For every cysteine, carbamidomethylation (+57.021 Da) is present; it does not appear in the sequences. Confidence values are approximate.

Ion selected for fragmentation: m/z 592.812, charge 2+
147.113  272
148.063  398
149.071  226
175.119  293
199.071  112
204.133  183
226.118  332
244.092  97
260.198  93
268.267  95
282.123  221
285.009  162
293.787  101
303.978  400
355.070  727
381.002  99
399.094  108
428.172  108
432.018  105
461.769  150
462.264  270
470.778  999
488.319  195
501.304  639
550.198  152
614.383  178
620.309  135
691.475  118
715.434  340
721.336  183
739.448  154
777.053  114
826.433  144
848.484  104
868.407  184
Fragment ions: y1 147.11 | y2 204.13 | y9-H2O²⁺ 461.77 | y9-NH3²⁺ 462.26 | y9²⁺ 470.78 | y5 501.30 | y6 614.38 | y7 715.43 | b8 868.41
Sequence: EDPQTLPSLGK
ID confidence: firm
PTMs: none; Calculated mass: 1183.6085 Da; Intensity explained: 39%; Bond coverage: 7 of 10; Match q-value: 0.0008; Protein: Nestin (NES, A0AAA9SDR8); Protein positions: 630-640; Organism: Bos taurus; Measured neutral mass: 1183.609 Da

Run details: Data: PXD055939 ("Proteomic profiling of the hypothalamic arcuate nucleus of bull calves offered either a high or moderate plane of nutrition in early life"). Source organism: Bos taurus. Conditions of this sample: material: hypothalamic arcuate nucleus. Enzyme: trypsin. MS2 spectra: HCD, acquired on Q Exactive HF.